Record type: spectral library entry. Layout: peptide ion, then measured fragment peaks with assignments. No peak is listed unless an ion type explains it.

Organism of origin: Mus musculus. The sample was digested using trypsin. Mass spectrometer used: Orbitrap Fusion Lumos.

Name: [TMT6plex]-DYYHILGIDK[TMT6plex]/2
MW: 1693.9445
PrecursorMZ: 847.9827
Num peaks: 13
136.076 7 imm. Y
230.171 100 cleaved tag
345.198 9 b1
376.276 43 y1
480.266 4 a2
491.303 8 y2
508.261 6 b2
643.328 5 a3
661.410 3 y4
671.324 8 b3
774.493 4 y5
780.389 3 a4
808.384 8 b4
Chance of being right: 99%

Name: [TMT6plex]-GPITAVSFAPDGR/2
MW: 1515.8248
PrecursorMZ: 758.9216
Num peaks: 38
120.081 13 imm. F
158.093 11 y1-NH3
173.093 4 int. TA
175.119 22 y1
213.088 8 int. PD
215.114 9 y2-NH3
230.171 65 cleaved tag
232.141 100 y2
259.197 9 a1
270.109 4 int. PDG
287.192 22 b1
294.182 4 int. PIT-H2O
312.193 4 int. PIT
330.142 5 y3-NH3
383.230 4 int. PITA
384.246 5 b2
427.195 17 y4-NH3
444.221 10 y4
469.335 20 a3
497.330 13 b3
515.259 6 y5
570.383 4 a4
580.367 6 b4-H2O
598.378 22 b4
641.420 6 a5
662.328 4 y6
669.415 30 b5
740.489 6 a6
749.359 9 y7
768.483 16 b6
837.505 10 b7-H2O
848.428 5 y8
855.515 20 b7
919.465 7 y9
984.572 6 b8-H2O
1020.513 10 y10
1073.621 5 b9
1230.650 7 y12
Chance of being right: 99%

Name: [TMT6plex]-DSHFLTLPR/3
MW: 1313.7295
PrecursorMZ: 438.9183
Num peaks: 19
120.081 100 imm. F
158.093 16 y1-NH3
175.119 50 y1
215.139 6 int. LT
230.170 87 cleaved tag
255.145 41 y2-NH3
272.172 22 y2
285.148 12 b3(2+)
345.197 34 b1
368.231 5 y3-NH3
404.235 22 a2
414.220 7 b2-H2O
432.229 43 b2
486.305 18 y4
541.294 27 a3
551.278 6 b3-H2O
569.289 29 b3
599.389 17 y5
746.456 9 y6
Chance of being right: 99%

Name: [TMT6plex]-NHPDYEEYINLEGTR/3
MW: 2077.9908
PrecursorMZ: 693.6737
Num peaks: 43
136.076 53 imm. Y
158.093 11 y1-NH3
175.119 27 y1
185.092 25 int. PD-CO
200.140 11 int. IN-CO
213.087 44 int. PD
228.135 14 int. IN
230.171 58 cleaved tag
241.140 7 b2(2+)
259.093 8 int. EE
265.119 9 int. YE-CO
293.114 13 int. YE
316.162 7 y3-NH3
316.219 12 a1
333.189 31 y3
338.667 7 b4-NH3(2+)
344.214 61 b1
347.180 93 b4(2+)
357.177 7 int. NLE
376.151 14 int. PDY
391.199 6 int. YIN
404.147 6 int. YEE-H2O
422.157 13 int. YEE
428.711 9 b5(2+)
445.206 6 y4-NH3
453.278 61 a2
462.231 11 y4
464.246 10 b2-NH3
481.273 100 b2
484.227 5 b6-H2O(2+)
493.233 30 b6(2+)
505.194 7 int. PDYE
557.755 15 b7(2+)
558.286 6 y5-NH3
575.315 15 y5
634.236 6 int. PDYEE
672.332 13 y6-NH3
689.359 43 y6
802.442 25 y7
965.506 17 y8
1094.549 7 y9
1114.502 9 b7
1115.506 10 b7 iso1
Chance of being right: 99%

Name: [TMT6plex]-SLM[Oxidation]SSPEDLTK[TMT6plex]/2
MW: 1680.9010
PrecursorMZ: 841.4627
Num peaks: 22
230.171 100 cleaved tag
289.208 16 a1
317.203 26 b1
342.130 6 int. PED
376.276 32 y1
402.292 16 a2
430.287 17 b2
477.325 9 y2
513.324 9 b3-CH4SO
577.323 4 b3
590.409 23 y3
600.357 8 b4-CH4SO
664.356 4 b4
687.389 9 b5-CH4SO
705.437 6 y4
809.461 24 parent-CH4SO(2+)
809.962 28 parent-CH4SO(2+) iso1
931.530 20 y6
1018.562 5 y7
1028.511 12 b8-CH4SO
1105.595 3 y8
1188.636 6 y9-CH4SO
Chance of being right: 99%

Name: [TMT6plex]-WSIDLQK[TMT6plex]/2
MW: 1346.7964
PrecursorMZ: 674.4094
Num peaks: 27
159.092 2 imm. W
173.129 2 int. SI-CO
201.124 3 int. SI
230.171 100 cleaved tag
316.151 5 int. SID
376.277 28 y1
388.256 12 a1
416.250 18 b1
475.288 4 a2
485.273 2 b2-H2O
487.309 3 y2-NH3
503.283 19 b2
504.336 16 y2
588.372 5 a3
598.357 2 b3-H2O
616.367 7 b3
617.420 26 y3
665.401 1 parent-H2O(2+)
714.437 3 y4-H2O
731.394 44 b4
732.447 11 y4
816.483 2 a5
844.478 7 b5
845.532 6 y5
932.563 16 y6
944.541 2 a6
972.537 6 b6
Chance of being right: 99%